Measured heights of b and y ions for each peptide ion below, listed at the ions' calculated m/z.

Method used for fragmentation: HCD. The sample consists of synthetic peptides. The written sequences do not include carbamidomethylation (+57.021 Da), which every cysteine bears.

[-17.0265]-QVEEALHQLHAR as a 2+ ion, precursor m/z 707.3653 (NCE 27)
175.119 | 180 y1
211.108 | 40 b2
246.156 | 210 y2
340.150 | 140 b3
381.212 | 350 y6²⁺
383.215 | 370 y3
437.754 | 150 y7²⁺
469.193 | 400 b4
473.272 | 340 y8²⁺
496.299 | 330 y4
537.794 | 330 y9²⁺
540.230 | 500 b5
602.315 | 230 y10²⁺
624.358 | 570 y5
761.417 | 1000 y6
790.373 | 270 b7
874.501 | 310 y7
918.432 | 280 b8
945.538 | 190 y8
1031.516 | 260 b9
1074.580 | 40 y9
1168.575 | 150 b10
1239.612 | 140 b11

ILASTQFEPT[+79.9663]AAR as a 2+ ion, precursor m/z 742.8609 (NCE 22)
175.119 | 90 y1
227.175 | 610 b2
246.156 | 80 y2
298.213 | 400 b3
317.193 | 90 y3
385.245 | 170 b4
486.292 | 100 b5
550.742 | 70 y9²⁺
594.258 | 110 y10²⁺
595.260 | 1000 y5
614.351 | 410 b6
629.777 | 580 y11²⁺
686.319 | 190 y12²⁺
724.303 | 380 y6
761.419 | 240 b7
871.371 | 920 y7
890.462 | 520 b8
999.430 | 280 y8
1100.477 | 330 y9
1187.509 | 540 y10
1258.546 | 560 y11

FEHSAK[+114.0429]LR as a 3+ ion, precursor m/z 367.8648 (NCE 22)
175.119 | 210 y1
265.674 | 60 y3²⁺
277.118 | 280 b2
288.203 | 640 y2
301.193 | 100 y4²⁺
344.709 | 180 y5²⁺
407.696 | 130 b6²⁺
413.238 | 1000 y6²⁺
414.177 | 250 b3
477.759 | 990 y7²⁺
501.209 | 70 b4
530.341 | 260 y3
572.246 | 90 b5
601.378 | 110 y4
688.410 | 380 y5

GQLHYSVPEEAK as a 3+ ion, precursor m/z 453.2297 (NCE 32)
147.113 | 100 y1
186.087 | 100 b2
218.150 | 220 y2
287.148 | 600 y5²⁺
347.193 | 140 y3
436.230 | 90 b4
476.235 | 210 y4
530.259 | 70 y9²⁺
573.288 | 1000 y5
586.801 | 20 y10²⁺
599.294 | 80 b5
672.356 | 30 y6
686.326 | 220 b6
759.388 | 50 y7
785.394 | 40 b7
922.452 | 90 y8

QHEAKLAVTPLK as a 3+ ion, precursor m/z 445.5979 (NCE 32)
147.113 | 440 y1
179.128 | 20 y3²⁺
260.197 | 130 y2
266.125 | 50 b2
279.186 | 10 y5²⁺
357.250 | 1000 y3
371.247 | 20 y7²⁺
395.167 | 70 b3
435.295 | 30 y8²⁺
458.297 | 450 y4
466.204 | 100 b4
470.813 | 20 y9²⁺
489.772 | 20 b9²⁺
535.334 | 30 y10²⁺
557.366 | 290 y5
594.299 | 30 b5
603.864 | 40 y11²⁺
628.403 | 650 y6
741.487 | 180 y7
778.421 | 20 b7
940.619 | 20 y9

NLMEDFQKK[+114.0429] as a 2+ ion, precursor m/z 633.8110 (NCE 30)
228.134 | 460 b2
261.156 | 80 y1
359.175 | 150 b3
389.251 | 200 y2
390.206 | 70 y5²⁺
517.309 | 90 y3
520.247 | 150 y7²⁺
576.790 | 130 y8²⁺
664.378 | 170 y4
779.405 | 350 y5
908.447 | 560 y6
1039.488 | 1000 y7

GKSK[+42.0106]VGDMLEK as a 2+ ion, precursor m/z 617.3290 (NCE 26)
147.113 | 280 y1
186.124 | 640 b2
273.156 | 90 b3
276.155 | 240 y2
389.239 | 90 y3
423.213 | 20 b8²⁺
443.261 | 200 b4
479.755 | 20 b9²⁺
481.255 | 20 y8²⁺
520.280 | 360 y4
524.771 | 120 y9²⁺
542.330 | 280 b5
544.276 | 30 b10²⁺
588.818 | 160 y10²⁺
599.351 | 50 b6
635.307 | 60 y5
692.328 | 760 y6
714.378 | 250 b7
791.397 | 540 y7
845.419 | 100 b8
958.503 | 190 b9
961.502 | 230 y8
1048.534 | 1000 y9
1087.545 | 240 b10

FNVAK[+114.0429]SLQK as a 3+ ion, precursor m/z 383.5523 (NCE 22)
147.113 | 360 y1
262.119 | 1000 b2
275.171 | 210 y2
337.685 | 50 b5²⁺
359.216 | 340 y5²⁺
361.187 | 290 b3
388.255 | 190 y3
394.735 | 620 y6²⁺
432.224 | 90 b4
444.269 | 840 y7²⁺
475.287 | 960 y4
501.291 | 130 y8²⁺
717.425 | 320 y5
761.394 | 70 b6
788.462 | 570 y6

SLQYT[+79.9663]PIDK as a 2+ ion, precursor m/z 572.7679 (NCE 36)
147.113 | 340 y1
201.123 | 300 b2
262.140 | 440 y2
329.182 | 70 b3
375.224 | 90 y3
472.277 | 1000 y4
816.354 | 50 y6

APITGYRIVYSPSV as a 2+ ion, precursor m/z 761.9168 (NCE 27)
169.097 | 190 b2
205.118 | 100 y2
282.181 | 90 b3
302.171 | 1000 y3
383.229 | 70 b4
389.203 | 300 y4
436.753 | 20 b8²⁺
440.250 | 20 b5
486.287 | 30 b9²⁺
552.266 | 40 y5
567.819 | 40 b10²⁺
603.314 | 10 b6
611.335 | 70 b11²⁺
651.335 | 10 y6
659.861 | 30 b12²⁺
703.377 | 60 b13²⁺
726.398 | 60 y13²⁺
759.415 | 30 b7
872.499 | 40 b8
920.520 | 30 y8
971.567 | 170 b9
1083.583 | 40 y9
1134.631 | 240 b10
1140.605 | 120 y10
1221.663 | 460 b11
1241.652 | 210 y11
1354.737 | 70 y12
1405.747 | 10 b13

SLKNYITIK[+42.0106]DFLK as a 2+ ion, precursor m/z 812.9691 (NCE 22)
147.113 | 50 y1
201.123 | 30 b2
260.197 | 50 y2
329.218 | 110 b3
407.265 | 120 y3
443.261 | 180 b4
510.310 | 40 y8²⁺
522.292 | 110 y4
606.325 | 310 b5
683.374 | 30 b11²⁺
692.398 | 270 y5
712.911 | 1000 y11²⁺
719.409 | 330 b6
739.916 | 30 b12²⁺
769.453 | 100 y12²⁺
805.482 | 200 y6
820.456 | 60 b7
906.529 | 650 y7
933.540 | 150 b8
1019.614 | 450 y8
1103.646 | 110 b9
1182.677 | 300 y9
1218.673 | 110 b10
1296.720 | 670 y10
1478.825 | 120 b12

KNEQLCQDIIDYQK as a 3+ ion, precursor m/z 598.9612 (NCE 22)
147.113 | 20 y1
275.171 | 10 y2
307.169 | 60 b5²⁺
333.676 | 70 y5²⁺
372.188 | 40 b3
387.184 | 130 b6²⁺
390.219 | 70 y6²⁺
438.235 | 80 y3
451.213 | 50 b7²⁺
500.246 | 130 b4
508.727 | 310 b8²⁺
511.761 | 50 y8²⁺
553.262 | 360 y4
565.269 | 180 b9²⁺
591.777 | 200 y9²⁺
613.330 | 470 b5
621.811 | 20 b10²⁺
648.319 | 60 y10²⁺
666.346 | 1000 y5
679.324 | 20 b11²⁺
712.348 | 10 y11²⁺
773.361 | 200 b6
779.430 | 270 y6
894.457 | 350 y7
901.420 | 50 b7
1016.447 | 270 b8
1022.515 | 180 y8
1129.531 | 90 b9

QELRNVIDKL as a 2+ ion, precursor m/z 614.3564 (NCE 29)
258.108 | 50 b2
260.197 | 450 y2
370.706 | 50 b6²⁺
375.224 | 350 y3
485.806 | 100 y8²⁺
488.308 | 50 y4
548.809 | 200 b9²⁺
740.405 | 300 b6
853.489 | 900 b7
968.516 | 1000 b8
970.604 | 100 y8

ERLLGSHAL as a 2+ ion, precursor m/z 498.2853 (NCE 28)
132.102 | 20 y1
203.139 | 100 y2
286.151 | 20 b2
340.198 | 50 y3
397.219 | 1000 b7²⁺
399.235 | 10 b3
427.230 | 10 y4
432.738 | 740 b8²⁺
433.764 | 80 y8²⁺
484.251 | 40 y5
512.319 | 30 b4
569.341 | 30 b5
597.336 | 10 y6
656.373 | 240 b6
710.420 | 30 y7
793.432 | 160 b7
864.469 | 10 b8